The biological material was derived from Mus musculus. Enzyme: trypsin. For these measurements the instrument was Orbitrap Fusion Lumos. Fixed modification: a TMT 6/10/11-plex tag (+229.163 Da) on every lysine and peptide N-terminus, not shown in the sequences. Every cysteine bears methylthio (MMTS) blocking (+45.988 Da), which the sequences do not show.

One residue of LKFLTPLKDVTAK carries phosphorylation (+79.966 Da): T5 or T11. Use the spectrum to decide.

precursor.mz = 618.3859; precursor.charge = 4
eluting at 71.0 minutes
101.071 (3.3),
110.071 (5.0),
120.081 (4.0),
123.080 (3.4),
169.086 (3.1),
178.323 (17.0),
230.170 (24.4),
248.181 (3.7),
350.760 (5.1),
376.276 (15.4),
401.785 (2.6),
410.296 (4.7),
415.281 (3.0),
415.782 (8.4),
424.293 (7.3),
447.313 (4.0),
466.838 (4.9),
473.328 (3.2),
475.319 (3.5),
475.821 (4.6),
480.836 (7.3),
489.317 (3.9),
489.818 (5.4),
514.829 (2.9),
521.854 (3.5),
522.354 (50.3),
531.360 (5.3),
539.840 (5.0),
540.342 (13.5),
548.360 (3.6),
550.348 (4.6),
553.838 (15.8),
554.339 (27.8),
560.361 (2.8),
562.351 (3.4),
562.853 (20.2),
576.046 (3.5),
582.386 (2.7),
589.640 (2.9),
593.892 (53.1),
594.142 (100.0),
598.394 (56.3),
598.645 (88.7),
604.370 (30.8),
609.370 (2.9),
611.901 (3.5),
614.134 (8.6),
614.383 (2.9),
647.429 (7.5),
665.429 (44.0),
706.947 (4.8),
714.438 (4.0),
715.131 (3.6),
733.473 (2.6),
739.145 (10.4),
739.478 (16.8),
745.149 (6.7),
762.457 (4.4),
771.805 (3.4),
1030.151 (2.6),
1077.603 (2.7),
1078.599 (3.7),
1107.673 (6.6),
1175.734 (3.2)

The position is T5, as in LKFLT(+79.97)PLKDVTAK. y4 at 647.429, y8(2+) at 665.429 and y5 at 762.457 can be matched with the modification on T5, but not with it on T11.

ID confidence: near certain, 99%
Fragment ions: imm(F) (120.08); cleaved tag (230.17); b2(2+) (350.76); y1 (376.28); b3-NH3(2+) (415.78); b3(2+) (424.29); y2 (447.31); b4(2+) (480.84); b5-H3PO4(2+) (522.35); y3 (548.36); y6(2+) (560.36); prec-H3PO4(4+) (593.89); prec-H3PO4(4+) iso1 (594.14); prec-NH3(4+) (614.13); prec-NH3(4+) iso1 (614.38); y4 (647.43); y8(2+) (665.43); y9-H3PO4(2+) (706.95); y5 (762.46)